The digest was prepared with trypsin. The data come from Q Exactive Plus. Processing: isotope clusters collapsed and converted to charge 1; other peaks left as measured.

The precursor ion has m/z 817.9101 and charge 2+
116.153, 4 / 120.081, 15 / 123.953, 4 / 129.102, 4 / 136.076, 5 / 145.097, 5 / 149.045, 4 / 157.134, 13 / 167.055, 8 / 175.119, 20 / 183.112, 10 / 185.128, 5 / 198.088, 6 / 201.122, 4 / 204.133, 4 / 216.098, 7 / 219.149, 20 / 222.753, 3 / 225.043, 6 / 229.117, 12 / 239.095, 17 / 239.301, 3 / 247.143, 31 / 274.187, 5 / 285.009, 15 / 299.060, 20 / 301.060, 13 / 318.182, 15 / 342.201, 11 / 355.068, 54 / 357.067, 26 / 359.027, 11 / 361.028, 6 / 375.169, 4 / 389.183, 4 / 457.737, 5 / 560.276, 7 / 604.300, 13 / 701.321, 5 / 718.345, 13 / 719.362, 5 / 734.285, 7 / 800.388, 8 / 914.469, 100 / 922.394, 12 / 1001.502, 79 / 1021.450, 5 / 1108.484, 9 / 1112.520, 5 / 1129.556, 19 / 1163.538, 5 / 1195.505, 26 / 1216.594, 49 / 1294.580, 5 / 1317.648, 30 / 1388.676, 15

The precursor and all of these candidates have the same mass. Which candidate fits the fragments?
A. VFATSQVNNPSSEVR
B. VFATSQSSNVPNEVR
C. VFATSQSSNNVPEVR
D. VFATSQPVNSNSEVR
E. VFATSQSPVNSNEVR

E, which is VFATSQSPVNSNEVR.

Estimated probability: 99%
Peak identities: Imm-F (120.081), y1 (175.119), int SQ-H2O (198.088), int EV-CO (201.122), int SQ (216.098), a2 (219.149), int EV (229.117), b2 (247.143), y2 (274.187), b3 (318.182), y8++ (457.737), y5 (604.300), y6-NH3 (701.321), y6 (718.345), b8-H2O (800.388), y8 (914.469), y9 (1001.502), y10-NH3 (1112.520), y10 (1129.556), y11 (1216.594), y12 (1317.648), y13 (1388.676)